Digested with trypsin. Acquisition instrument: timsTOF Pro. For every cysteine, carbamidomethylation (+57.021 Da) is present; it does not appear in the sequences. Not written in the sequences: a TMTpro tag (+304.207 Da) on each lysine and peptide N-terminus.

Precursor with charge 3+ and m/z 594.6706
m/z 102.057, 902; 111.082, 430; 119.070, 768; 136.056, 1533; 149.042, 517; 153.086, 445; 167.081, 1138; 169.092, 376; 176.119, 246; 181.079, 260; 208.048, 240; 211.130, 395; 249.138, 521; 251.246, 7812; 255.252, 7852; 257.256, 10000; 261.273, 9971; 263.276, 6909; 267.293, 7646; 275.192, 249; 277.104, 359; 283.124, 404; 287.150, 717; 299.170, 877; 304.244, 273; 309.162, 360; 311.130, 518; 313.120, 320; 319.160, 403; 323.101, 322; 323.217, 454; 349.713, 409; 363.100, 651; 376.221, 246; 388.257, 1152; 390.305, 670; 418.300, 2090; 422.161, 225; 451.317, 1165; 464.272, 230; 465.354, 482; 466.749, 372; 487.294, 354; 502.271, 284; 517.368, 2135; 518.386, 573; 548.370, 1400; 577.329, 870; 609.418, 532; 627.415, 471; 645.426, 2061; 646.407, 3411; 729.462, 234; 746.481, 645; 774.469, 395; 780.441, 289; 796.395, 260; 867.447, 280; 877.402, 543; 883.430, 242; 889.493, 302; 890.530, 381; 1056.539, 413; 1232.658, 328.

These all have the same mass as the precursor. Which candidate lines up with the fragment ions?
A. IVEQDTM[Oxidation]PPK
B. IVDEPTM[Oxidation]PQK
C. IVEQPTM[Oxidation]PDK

A, peptide IVEQDTM[Oxidation]PPK.

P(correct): 99%
Peak annotations:
* 646.407 = b3
* 517.368 = b2
* 418.300 = b1
* 645.426 = y3
* 548.370 = y2
* 451.317 = y1
* 390.305 = a1
* 627.415 = y3-H2O
* 323.217 = y3++
* 774.469 = b4
* 889.493 = b5